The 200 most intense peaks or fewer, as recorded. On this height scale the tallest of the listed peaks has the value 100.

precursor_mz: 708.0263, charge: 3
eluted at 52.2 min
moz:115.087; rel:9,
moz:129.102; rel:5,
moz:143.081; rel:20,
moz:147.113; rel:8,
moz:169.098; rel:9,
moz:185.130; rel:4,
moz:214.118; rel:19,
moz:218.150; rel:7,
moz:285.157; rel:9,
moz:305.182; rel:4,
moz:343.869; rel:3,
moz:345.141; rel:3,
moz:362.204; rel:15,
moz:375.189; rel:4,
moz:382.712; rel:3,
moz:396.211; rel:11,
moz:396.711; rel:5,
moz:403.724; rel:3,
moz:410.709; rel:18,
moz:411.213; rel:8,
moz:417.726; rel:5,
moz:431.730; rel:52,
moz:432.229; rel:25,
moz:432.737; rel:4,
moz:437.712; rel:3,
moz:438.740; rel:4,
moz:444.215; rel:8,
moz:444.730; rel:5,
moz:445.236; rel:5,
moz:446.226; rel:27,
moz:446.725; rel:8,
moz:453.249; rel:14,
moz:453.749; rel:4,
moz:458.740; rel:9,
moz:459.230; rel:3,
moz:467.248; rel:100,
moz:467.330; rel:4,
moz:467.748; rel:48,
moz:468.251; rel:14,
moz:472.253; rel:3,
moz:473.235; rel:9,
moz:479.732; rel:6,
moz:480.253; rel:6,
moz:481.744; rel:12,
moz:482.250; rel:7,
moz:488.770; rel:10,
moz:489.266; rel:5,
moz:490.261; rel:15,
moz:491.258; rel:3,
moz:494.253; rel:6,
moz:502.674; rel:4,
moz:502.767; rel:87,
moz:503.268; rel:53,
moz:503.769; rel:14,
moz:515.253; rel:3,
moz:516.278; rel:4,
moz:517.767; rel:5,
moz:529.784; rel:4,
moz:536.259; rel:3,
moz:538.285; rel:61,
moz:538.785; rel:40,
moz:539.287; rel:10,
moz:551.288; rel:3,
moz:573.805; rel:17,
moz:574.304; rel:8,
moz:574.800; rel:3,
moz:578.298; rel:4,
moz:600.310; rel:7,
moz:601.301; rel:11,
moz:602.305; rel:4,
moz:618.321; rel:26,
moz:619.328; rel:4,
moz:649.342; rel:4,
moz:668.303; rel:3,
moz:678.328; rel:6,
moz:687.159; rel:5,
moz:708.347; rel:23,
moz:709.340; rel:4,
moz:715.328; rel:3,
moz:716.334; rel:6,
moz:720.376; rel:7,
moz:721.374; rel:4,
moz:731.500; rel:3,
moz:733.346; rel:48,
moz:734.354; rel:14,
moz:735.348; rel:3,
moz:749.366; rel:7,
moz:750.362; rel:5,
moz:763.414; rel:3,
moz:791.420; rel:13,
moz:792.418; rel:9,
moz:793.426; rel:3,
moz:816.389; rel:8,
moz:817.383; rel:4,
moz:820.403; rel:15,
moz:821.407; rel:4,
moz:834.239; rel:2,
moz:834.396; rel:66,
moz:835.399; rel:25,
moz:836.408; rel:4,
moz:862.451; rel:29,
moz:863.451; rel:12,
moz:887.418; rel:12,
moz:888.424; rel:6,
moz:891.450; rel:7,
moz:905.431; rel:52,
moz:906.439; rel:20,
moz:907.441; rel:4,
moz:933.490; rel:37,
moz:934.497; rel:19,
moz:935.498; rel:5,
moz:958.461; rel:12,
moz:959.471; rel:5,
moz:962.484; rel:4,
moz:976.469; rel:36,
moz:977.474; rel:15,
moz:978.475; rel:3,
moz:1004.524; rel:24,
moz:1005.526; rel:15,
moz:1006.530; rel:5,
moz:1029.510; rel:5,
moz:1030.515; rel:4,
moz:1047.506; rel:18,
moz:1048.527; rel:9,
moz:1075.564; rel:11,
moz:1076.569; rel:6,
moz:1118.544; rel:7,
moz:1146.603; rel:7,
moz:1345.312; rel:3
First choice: LAQQHAAAAAAAAAATN(deam)QQGSAK, probability 99%
Mods: deamidation on N17
Precursor error: +0.4 ppm
Share of listed intensity explained: 79%
Backbone bonds with an ion: 18 of 22
Protein match: F-box-like/WD repeat-containing protein TBL1XR1 (Tbl1xr1, Q8BHJ5)
Residues: 103-125
Taxon: Mus musculus
Order not fixed by the main ion series: L1-A2, Q3-A6
Peak assignments:
- 467.248: b10++
- 502.767: b11++
- 834.396: y8+
- 538.285: b12++
- 503.268: b11++ isotope
- 905.431: y9+
- 431.730: b9++
- 733.346: y7+
- 467.748: b10++ isotope
- 538.785: b12++ isotope
- 933.490: b10+
- 976.469: y10+
- 862.451: b9+
- 618.321: y6+
- 835.399: y8+ isotope
- 432.229: b9++ isotope
- 1004.524: b11+
- 906.439: y9+ isotope
- 143.081: internal AA
- 214.118: internal AAA
- 934.497: b10+ isotope
- 1047.506: y11+
- 573.805: b13++
- 1005.526: b11+ isotope
- 362.204: y4+
- 490.261: y5+
- 977.474: y10+ isotope
- 468.251: b10++ 2nd isotope
- 734.354: y7+ isotope
- 503.769: b11++ 2nd isotope
- 791.420: b8+
- 863.451: b9+ isotope
- 958.461: y10-H2O+
- 887.418: y9-H2O+
- 1075.564: b12+
- 396.211: b8++
- 539.287: b12++ 2nd isotope
- 115.087: internal AA-CO
- 473.235: y5-NH3+
- 792.418: b8+ isotope
- 285.157: internal AAAA
- 458.740: b10-NH3++
- 147.113: y1+
- 574.304: b13++ isotope
- 444.215: y9-H2O++
- 816.389: y8-H2O+
- 1146.603: b13+
- 218.150: y2+
- 720.376: b7+
- 1118.544: y12+
- 600.310: y6-H2O+
- 1076.569: b12+ isotope
- 494.253: b11-NH3++
- 479.732: y10-H2O++
- 888.424: y9-H2O+ isotope
- 959.471: y10-H2O+ isotope
- 396.711: b8++ isotope
- 129.102: y1-H2O+
- 1006.530: b11+ 2nd isotope
- 935.498: b10+ 2nd isotope
- 836.408: y8+ 2nd isotope
- 185.130: b2+
- 649.342: b6+
- 305.182: y3+
- 907.441: y9+ 2nd isotope
- 721.374: b7+ isotope
- 619.328: y6+ isotope
- 978.475: y10+ 2nd isotope
- 472.253: y5-H2O+
- 515.253: y11-H2O++
- 793.426: b8+ 2nd isotope
- 345.141: internal TN(deam)Q

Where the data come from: The sample material stems from Mus musculus. Sample details: strain: Flp-In T-REx 293; material: cells; genotype: TBLR1 knockout; treatment: bait: wild-type TBLR1-mCherry. The peptides come from proteins digested with trypsin. Spectra were acquired by HCD fragmentation.